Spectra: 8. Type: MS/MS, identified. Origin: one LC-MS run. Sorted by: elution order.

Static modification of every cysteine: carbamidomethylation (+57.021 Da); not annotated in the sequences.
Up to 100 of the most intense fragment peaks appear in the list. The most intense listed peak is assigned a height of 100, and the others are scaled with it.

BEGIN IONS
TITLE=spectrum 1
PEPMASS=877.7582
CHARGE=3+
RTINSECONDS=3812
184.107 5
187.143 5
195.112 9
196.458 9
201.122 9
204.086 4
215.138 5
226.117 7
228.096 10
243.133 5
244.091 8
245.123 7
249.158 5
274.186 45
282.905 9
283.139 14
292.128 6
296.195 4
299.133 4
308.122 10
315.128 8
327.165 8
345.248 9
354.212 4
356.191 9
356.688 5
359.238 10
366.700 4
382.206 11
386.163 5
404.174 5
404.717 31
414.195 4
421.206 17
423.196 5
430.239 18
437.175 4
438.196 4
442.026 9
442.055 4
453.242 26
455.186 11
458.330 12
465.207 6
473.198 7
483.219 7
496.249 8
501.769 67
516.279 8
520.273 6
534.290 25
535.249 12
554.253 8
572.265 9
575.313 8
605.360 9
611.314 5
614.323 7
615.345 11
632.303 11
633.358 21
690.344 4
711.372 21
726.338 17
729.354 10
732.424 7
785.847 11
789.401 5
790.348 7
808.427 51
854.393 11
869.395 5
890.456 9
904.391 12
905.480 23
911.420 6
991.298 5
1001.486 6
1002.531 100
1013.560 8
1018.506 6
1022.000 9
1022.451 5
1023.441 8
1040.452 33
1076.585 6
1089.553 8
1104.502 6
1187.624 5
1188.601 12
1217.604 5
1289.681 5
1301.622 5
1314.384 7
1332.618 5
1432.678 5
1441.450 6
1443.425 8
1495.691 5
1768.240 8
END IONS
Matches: {"SASSASVPGQVSAADQGEPPPPPQDVR": "90%"}
Calculated mass: 2630.2572 Da; Error: -1.7 ppm; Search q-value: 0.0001; Neutral mass: 2630.253 Da
Peak annotations:
y3 2+: 195.112
internal PQ: 226.117
b3-H2O: 228.096
internal DQ: 244.091
y2: 274.186
internal PGQ: 283.139
b4-H2O: 315.128
y6 2+: 356.191
internal VPGQ: 382.206
b5-H2O: 386.163
b5: 404.174
y7 2+: 404.717
internal EPPP: 421.206
internal PPQD: 438.196
y8 2+: 453.242
b6-H2O: 473.198
y9 2+: 501.769
internal PPPQD: 535.249
b7-H2O: 572.265
y5: 614.323
internal PPPPQD: 632.303
y6: 711.372
b9-H2O: 726.338
y7: 808.427
b10-H2O: 854.393
y8: 905.480
y9: 1002.531
y11: 1188.601

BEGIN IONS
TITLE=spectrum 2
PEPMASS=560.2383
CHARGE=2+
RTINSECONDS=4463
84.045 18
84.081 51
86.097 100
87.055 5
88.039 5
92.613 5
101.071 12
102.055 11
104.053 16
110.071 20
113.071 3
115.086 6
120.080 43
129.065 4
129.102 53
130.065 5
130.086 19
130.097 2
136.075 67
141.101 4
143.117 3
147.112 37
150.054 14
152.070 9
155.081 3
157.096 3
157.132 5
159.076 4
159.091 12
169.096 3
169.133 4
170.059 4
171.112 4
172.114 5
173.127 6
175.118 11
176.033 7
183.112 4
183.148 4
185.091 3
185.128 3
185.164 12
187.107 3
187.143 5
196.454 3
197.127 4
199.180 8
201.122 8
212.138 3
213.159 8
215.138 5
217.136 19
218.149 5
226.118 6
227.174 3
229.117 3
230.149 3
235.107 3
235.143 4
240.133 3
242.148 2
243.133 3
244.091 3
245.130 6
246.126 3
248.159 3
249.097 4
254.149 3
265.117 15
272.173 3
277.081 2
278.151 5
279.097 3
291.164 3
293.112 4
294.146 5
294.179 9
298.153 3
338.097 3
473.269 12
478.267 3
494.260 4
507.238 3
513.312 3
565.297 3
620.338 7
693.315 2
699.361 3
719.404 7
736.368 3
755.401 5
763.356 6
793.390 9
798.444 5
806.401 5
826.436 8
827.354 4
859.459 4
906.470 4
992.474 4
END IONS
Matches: {"YEDM[+15.9949]ASLM[+15.9949]K": "98%"}
Calculated mass: 1118.4624 Da; Error: -0.3 ppm; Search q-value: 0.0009; Neutral mass: 1118.462 Da
Peak annotations:
imm(E-H2O): 84.045
imm(K-NH3): 84.081
imm(L/I): 86.097
imm(D): 88.039
imm(E): 102.055
imm(M): 104.053
y1-H2O: 129.102
y1-NH3: 130.086
imm(Y): 136.075
y1: 147.112
y2-CH4SO: 230.149
a2: 265.117
b2: 293.112
y2: 294.146
y4: 494.260
y5: 565.297
y7-CH4SO: 763.356
y7: 827.354
Probably co-isolated: KWLWTDGSK/2 at m/z 560.79, with y3 291.164, y5 507.238, y6 693.315, y7 806.401, y8 992.474

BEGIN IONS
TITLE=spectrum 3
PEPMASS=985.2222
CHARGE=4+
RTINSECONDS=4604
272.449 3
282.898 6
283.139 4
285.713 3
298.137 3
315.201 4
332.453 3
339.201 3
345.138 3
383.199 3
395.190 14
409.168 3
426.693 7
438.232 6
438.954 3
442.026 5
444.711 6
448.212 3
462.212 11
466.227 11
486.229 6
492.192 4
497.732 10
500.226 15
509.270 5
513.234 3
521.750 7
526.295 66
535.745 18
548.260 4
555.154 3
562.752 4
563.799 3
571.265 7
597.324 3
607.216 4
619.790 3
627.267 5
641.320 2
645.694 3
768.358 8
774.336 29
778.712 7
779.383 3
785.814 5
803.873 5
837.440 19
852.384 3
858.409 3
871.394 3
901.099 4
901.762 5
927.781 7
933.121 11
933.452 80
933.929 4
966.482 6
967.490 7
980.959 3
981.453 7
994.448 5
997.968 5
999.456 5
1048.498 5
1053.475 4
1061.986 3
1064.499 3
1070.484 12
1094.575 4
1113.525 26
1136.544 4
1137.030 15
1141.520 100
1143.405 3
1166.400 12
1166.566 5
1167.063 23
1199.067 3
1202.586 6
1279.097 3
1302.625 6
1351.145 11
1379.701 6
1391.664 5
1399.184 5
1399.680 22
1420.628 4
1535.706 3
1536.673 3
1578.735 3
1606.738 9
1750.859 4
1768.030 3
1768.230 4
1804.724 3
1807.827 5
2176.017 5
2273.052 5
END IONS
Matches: {"FPEREDPQAAPPAEAPIQENGEANGEVKEPVDPNAPK": "90%"}
Calculated mass: 3936.8766 Da; Error: -4.3 ppm; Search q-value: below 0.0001; Neutral mass: 3936.860 Da
Peak annotations:
internal PNA: 283.139
internal PAE: 298.137
y3: 315.201
internal PIQ: 339.201
internal PER: 383.199
internal PPAE: 395.190
internal PPAEA: 466.227
b8 2+: 500.226
y5-NH3: 509.270
y5: 526.295
b9 2+: 535.745
b10-NH3 2+: 562.752
b10 2+: 571.265
y11 2+: 597.324
b11 2+: 619.790
internal PERED: 627.267
y6: 641.320
b14 2+: 768.358
b6: 774.336
b15 2+: 803.873
y8: 837.440
b7: 871.394
y27 3+: 933.121
y9: 966.482
y9 13C: 967.490
prec-NH3 4+: 980.959
b8: 999.456
b9: 1070.484
y10: 1094.575
a10: 1113.525
b10: 1141.520
y22 2+: 1166.566
y13: 1379.701
y27 2+: 1399.184
b14: 1535.706
a15: 1578.735
b15: 1606.738
y17: 1750.859

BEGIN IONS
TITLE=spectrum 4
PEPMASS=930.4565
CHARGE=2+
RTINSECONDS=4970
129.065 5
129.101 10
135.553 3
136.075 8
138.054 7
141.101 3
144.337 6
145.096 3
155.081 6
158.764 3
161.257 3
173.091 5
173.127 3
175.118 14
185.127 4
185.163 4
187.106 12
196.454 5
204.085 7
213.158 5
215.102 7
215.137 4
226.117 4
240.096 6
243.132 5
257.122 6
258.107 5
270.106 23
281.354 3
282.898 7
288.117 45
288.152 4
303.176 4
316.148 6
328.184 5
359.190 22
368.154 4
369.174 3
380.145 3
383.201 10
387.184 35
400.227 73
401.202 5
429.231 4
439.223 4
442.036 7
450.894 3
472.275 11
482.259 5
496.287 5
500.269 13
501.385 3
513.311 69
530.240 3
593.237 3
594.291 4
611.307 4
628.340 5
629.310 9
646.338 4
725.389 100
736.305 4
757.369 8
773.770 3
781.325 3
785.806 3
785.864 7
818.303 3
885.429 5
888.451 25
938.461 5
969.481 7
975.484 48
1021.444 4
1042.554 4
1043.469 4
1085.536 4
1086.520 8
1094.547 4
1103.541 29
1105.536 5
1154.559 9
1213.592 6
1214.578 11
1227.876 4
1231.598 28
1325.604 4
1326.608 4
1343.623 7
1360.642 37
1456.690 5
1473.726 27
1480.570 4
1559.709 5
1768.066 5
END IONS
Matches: {"ATDVLEQQSYPDLPQR": "99%"}
Calculated mass: 1858.9061 Da; Error: -4.1 ppm; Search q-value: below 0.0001; Neutral mass: 1858.898 Da
Peak annotations:
imm(Y): 136.075
a2: 145.096
b2-H2O: 155.081
b2: 173.091
y1: 175.118
internal VL-CO: 185.163
internal DV-CO: 187.106
internal VL: 213.158
internal DV: 215.102
internal LE-CO: 215.137
internal PQ: 226.117
internal EQ-H2O: 240.096
internal LE: 243.132
internal QQ: 257.122
internal EQ: 258.107
b3-H2O: 270.106
b3: 288.117
y2: 303.176
internal TDV: 316.148
internal DVL: 328.184
a4: 359.190
b4-H2O: 369.174
y3-NH3: 383.201
b4: 387.184
y3: 400.227
internal TDVL: 429.231
a5: 472.275
b5-H2O: 482.259
y4-NH3: 496.287
b5: 500.269
y4: 513.311
y5: 628.340
b6: 629.310
y6: 725.389
b7: 757.369
b8: 885.429
y7: 888.451
y8: 975.484
y9-H2O: 1085.536
y9-NH3: 1086.520
y9: 1103.541
y10-H2O: 1213.592
y10: 1231.598
y11-NH3: 1343.623
y11: 1360.642
y12-NH3: 1456.690
y12: 1473.726

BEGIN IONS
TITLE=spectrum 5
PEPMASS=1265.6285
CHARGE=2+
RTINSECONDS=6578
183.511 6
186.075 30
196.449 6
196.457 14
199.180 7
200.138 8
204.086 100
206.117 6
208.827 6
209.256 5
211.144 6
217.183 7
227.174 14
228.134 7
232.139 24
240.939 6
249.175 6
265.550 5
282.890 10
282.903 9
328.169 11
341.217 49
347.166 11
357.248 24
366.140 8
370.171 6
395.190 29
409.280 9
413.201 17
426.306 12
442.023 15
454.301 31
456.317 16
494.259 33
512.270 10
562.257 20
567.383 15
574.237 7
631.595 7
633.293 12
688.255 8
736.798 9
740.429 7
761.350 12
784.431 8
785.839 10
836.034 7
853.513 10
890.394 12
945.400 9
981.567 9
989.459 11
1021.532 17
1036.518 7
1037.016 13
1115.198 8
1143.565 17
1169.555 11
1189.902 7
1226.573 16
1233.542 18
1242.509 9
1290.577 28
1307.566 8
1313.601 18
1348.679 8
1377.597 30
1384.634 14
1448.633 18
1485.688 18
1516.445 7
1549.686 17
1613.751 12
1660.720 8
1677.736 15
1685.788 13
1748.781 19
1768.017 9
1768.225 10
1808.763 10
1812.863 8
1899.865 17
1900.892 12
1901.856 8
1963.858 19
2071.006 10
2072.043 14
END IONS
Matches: {"LLNLLSQAQTASGPM[+15.9949]VEQASQDGR": "99%"}
Calculated mass: 2529.2493 Da; Error: -2.7 ppm; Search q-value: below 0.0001; Neutral mass: 2529.242 Da
Peak annotations:
a2: 199.180
b2: 227.174
y2: 232.139
b3: 341.217
y3: 347.166
a4: 426.306
b4: 454.301
y5: 562.257
b5: 567.383
y6: 633.293
y7: 761.350
b8: 853.513
y8: 890.394
b9: 981.567
y9: 989.459
y11-CH4SO: 1169.555
y12-CH4SO: 1226.573
y11: 1233.542
y12: 1290.577
y13-CH4SO: 1313.601
y13: 1377.597
y14-CH4SO: 1384.634
y14: 1448.633
y15-CH4SO: 1485.688
y15: 1549.686
y16-CH4SO: 1613.751
y16-NH3: 1660.720
y16: 1677.736
y17: 1748.781
y19-CH4SO: 1899.865
y19: 1963.858

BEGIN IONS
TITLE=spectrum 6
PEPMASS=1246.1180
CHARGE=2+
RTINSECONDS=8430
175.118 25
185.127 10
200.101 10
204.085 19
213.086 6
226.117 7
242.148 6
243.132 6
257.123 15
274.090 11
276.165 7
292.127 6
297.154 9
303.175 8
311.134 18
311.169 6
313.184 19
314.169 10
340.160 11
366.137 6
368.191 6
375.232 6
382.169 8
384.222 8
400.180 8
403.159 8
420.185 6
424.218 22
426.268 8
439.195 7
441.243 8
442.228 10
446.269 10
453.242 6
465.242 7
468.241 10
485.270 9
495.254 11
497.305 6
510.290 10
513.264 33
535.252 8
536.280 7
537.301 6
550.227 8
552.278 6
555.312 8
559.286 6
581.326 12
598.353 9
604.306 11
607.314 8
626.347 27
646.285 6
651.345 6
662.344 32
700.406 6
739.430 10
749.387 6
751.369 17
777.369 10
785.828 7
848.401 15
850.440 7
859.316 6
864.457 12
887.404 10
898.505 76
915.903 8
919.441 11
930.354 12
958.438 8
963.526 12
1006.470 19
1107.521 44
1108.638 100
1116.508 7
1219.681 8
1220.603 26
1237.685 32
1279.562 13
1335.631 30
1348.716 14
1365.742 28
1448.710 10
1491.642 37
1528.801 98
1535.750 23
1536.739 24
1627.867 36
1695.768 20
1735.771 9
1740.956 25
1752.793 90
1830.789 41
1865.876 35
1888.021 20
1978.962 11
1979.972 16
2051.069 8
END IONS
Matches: {"ALEAGALLGCSIDITSAADSEAVTR": "99%"}
Calculated mass: 2490.2272 Da; Error: -2.3 ppm; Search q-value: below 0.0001; Neutral mass: 2490.221 Da
Peak annotations:
y1: 175.118
b2: 185.127
internal AGA: 200.101
internal GAL: 242.148
y2: 276.165
b3: 314.169
y3: 375.232
b5-H2O: 424.218
b5: 442.228
y4: 446.269
a6: 485.270
b6-H2O: 495.254
b6: 513.264
a7: 598.353
b7: 626.347
y6: 662.344
b8: 739.430
y7: 777.369
y8: 848.401
y9: 919.441
y10: 1006.470
y11: 1107.521
y12: 1220.603
y13: 1335.631
y14: 1448.710
y15: 1535.750
y16: 1695.768
y17-NH3: 1735.771
y17: 1752.793
y18: 1865.876
y19: 1978.962
y19 13C: 1979.972
Probably co-isolated: LAQQYFLVYQEPIPTGQLVQR/2 at m/z 1246.17, with y2 303.175, b3 313.184, b4 441.243, b5 604.306, y6 700.406, b6 751.369, b7 864.457, y8 898.505, b8 963.526, y10 1108.638, y11 1237.685, y12 1365.742, y13 1528.801, y14 1627.867, y15 1740.956, y16 1888.021

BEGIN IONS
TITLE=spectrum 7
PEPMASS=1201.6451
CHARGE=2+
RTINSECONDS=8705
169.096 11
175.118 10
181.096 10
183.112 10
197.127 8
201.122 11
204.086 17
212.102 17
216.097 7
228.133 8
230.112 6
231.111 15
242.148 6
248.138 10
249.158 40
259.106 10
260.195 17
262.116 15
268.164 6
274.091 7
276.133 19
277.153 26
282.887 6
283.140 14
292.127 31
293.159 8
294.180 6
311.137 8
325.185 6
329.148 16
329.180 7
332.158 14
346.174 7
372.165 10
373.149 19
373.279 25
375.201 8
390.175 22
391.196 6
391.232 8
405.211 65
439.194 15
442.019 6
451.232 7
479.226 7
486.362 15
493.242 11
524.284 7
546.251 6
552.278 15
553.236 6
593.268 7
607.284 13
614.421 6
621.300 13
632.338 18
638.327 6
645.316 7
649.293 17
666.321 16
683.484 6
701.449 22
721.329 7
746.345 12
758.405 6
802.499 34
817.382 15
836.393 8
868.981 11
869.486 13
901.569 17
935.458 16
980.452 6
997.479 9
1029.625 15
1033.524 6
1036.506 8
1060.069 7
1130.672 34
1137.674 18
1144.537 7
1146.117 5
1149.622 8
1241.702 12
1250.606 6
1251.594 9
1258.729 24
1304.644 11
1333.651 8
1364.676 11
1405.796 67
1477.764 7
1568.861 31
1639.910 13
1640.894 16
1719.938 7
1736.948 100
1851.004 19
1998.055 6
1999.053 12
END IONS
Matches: {"LYQFNPAYFQTQVTSQILLK": "99%"}
Calculated mass: 2401.2682 Da; Error: +3.1 ppm; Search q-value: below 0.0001; Neutral mass: 2401.276 Da
Peak annotations:
internal PA: 169.096
internal VT-H2O: 183.112
internal VT: 201.122
internal NP: 212.102
internal SQ: 216.097
internal QV: 228.133
internal QT: 230.112
internal QI: 242.148
internal QF-CO: 248.138
a2: 249.158
y2: 260.195
internal FN: 262.116
internal QF: 276.133
b2: 277.153
internal NPA: 283.140
internal YQ: 292.127
internal YF: 311.137
internal TQV: 329.180
internal PAY: 332.158
y3: 373.279
internal QFN: 390.175
b3: 405.211
internal YQF: 439.194
internal PAYF: 479.226
y4: 486.362
a4: 524.284
b4: 552.278
internal YQFN: 553.236
internal PAYFQ: 607.284
y5: 614.421
a5: 638.327
b5-NH3: 649.293
b5: 666.321
y6: 701.449
b6-NH3: 746.345
y7: 802.499
b7-NH3: 817.382
y15 2+: 868.981
y15 2+ 13C: 869.486
y8: 901.569
b8-NH3: 980.452
b8: 997.479
y9: 1029.625
y10: 1130.672
b9: 1144.537
y11-NH3: 1241.702
y11: 1258.729
y12: 1405.796
y13: 1568.861
y14: 1639.910
y15: 1736.948
y16: 1851.004
y17: 1998.055
y17 13C: 1999.053

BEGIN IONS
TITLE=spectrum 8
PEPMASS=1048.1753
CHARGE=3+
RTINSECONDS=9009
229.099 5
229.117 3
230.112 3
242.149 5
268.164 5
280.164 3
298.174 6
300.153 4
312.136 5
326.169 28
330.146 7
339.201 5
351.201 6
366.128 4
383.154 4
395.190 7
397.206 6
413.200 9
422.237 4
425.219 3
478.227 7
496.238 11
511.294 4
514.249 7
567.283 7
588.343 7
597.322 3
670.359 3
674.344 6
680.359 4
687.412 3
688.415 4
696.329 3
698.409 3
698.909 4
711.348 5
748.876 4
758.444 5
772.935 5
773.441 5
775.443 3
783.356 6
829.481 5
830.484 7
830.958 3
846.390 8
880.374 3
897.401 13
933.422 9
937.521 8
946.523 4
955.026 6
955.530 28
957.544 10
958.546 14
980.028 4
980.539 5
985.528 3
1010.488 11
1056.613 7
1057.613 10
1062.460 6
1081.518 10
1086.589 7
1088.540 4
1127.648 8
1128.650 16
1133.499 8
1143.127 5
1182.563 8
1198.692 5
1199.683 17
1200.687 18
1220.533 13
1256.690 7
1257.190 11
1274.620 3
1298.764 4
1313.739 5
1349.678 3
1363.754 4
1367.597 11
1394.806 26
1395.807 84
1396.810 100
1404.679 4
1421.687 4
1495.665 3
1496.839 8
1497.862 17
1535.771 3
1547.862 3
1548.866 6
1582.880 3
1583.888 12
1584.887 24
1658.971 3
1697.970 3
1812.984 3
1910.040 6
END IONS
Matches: {"LQNPGHALEAGWFLLQFSAESGDEELQR": "90%"}
Calculated mass: 3141.5156 Da; Error: -3.7 ppm; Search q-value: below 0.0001; Neutral mass: 3141.504 Da
Peak annotations:
b2: 242.149
y6 2+: 395.190
y5: 674.344
b13 2+: 711.348
y7: 846.390
y8: 933.422
y9: 1062.460
b11: 1088.540
y10: 1133.499
y11: 1220.533
b12: 1274.620
y12: 1367.597
b13: 1421.687
y13: 1495.665

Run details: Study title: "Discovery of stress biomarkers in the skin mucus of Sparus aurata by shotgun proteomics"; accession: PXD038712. The biological material was derived from Sparus aurata. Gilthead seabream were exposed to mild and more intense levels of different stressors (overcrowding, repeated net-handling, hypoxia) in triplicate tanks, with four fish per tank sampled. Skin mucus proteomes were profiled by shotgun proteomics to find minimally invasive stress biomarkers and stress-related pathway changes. The sample: material: skin mucus; treatment: hypoxia. Protein cleavage by trypsin. The data come from Q Exactive.